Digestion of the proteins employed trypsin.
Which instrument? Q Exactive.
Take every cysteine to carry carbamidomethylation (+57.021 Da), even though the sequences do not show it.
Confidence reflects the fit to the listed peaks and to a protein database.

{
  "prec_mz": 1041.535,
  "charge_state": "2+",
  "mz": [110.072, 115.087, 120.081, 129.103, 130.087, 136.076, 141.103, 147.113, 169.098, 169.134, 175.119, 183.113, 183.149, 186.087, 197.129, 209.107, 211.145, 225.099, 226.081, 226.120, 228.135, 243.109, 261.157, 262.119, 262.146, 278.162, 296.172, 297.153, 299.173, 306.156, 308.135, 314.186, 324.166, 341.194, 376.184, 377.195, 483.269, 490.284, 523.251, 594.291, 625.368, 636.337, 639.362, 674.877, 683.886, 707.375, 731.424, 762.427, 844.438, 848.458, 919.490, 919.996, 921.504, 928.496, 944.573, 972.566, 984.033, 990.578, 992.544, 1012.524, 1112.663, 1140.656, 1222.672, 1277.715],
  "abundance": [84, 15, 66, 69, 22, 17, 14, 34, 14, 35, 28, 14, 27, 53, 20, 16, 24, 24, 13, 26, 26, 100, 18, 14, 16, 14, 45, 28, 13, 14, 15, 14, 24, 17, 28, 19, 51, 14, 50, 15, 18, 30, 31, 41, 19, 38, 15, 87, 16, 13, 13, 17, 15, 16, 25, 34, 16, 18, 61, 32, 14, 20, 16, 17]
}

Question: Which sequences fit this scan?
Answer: AAPSRPLS[+79.9663]PLPAHALFNDK, probability 99%

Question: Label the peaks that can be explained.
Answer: imm. H 110.072 | a2+ 115.087 | imm. F 120.081 | y1-H2O+ 129.103 | y1-NH3+ 130.087 | internal-AP-CO 141.103 | y1+ 147.113 | internal-AP 169.098 | internal-PL-CO 183.149 | internal-PL 211.145 | internal-FN 262.119 | internal-PAH 306.156 | internal-PSR 341.194 | y3+ 376.184 | internal-PAHA 377.195 | b5+ 483.269 | y4+ 523.251 | y5+ 636.337 | b13-H3PO4++ 639.362 | b14-H3PO4++ 674.877 | y6+ 707.375 | b15-H3PO4++ 731.424 | b8-H3PO4+ 762.427 | y7+ 844.438 | b18-H3PO4++ 919.490 | b18-H3PO4++ isotope 919.996 | y17-H3PO4++ 921.504 | b10-H3PO4+ 972.566 | prec-H3PO4++ 992.544 | y9+ 1012.524 | b12-H3PO4+ 1140.656 | y11+ 1222.672 | b13-H3PO4+ 1277.715

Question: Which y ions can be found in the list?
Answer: y1, y3, y4, y5, y6, y7, y9 and y11.

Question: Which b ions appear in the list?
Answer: b5.

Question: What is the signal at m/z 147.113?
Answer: The peak at m/z 147.113 is assigned to y1+, which represents the last residue (K), charge 1+.

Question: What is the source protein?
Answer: Probable ATP-citrate synthase subunit 1 (B14D6.310, Q8X097), residues 34 to 52.